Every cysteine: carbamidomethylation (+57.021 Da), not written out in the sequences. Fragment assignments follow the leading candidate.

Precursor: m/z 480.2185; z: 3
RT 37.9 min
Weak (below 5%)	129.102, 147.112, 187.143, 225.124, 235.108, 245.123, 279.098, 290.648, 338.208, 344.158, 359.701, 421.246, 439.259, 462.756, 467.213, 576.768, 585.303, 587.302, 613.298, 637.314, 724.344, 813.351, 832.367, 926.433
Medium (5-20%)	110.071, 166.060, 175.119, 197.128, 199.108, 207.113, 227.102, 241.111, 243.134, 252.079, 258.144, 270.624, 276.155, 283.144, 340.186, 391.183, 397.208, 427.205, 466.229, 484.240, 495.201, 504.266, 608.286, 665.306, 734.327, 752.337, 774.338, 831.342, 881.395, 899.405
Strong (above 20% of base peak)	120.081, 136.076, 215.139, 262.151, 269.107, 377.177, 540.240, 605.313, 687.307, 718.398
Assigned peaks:
175.119 y1+
262.151 y2+
377.177 y3+
540.240 y4+
270.624 y4++
687.307 y5+
344.158 y5++
774.338 y6+
269.107 b2+
495.201 b4+
608.286 b5+
665.306 b6+
752.337 b7+
899.405 b8+
245.123 y2-NH3+
813.351 y7-H2O+
926.433 y8-H2O+
576.768 y10-H2O++
734.327 b7-H2O+
881.395 b8-H2O+
241.111 a2+
637.314 a6+
724.344 a7+
199.108 internal PE-CO
207.113 internal SF-CO
215.139 internal EL-CO
225.124 internal EL-H2O
227.102 internal PE
235.108 internal SF
243.134 internal EL
258.144 internal LGS
279.098 internal YD
340.186 internal PEL
397.208 internal PELG
484.240 internal PELGS
110.071 imm H
120.081 imm F
136.076 imm Y
Hits:
1) MHPELGSFYDSR (0.99)
Mods: none; Formula: C63H91N17O20S; Calculated monoisotopic mass: 1437.6347 Da; Intensity explained: 77%; Backbone bonds with an ion: 9 of 11; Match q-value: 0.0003; Order taken from the database: M1-H2, P3-E4

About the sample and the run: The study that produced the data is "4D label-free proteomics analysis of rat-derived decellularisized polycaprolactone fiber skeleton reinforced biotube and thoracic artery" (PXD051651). Sampled organism(s): Rattus norvegicus. Decellularized scaffolds trypsin-digested; peptides separated on EASY-nLC 1000 nano-UHPLC, NSI ionization, analysed label-free (4D) on Orbitrap Exploris 480. Sample conditions: material: decellularized polycaprolactone fiber reinforced biotube. The enzyme used for digestion was trypsin. Method used for fragmentation: HCD.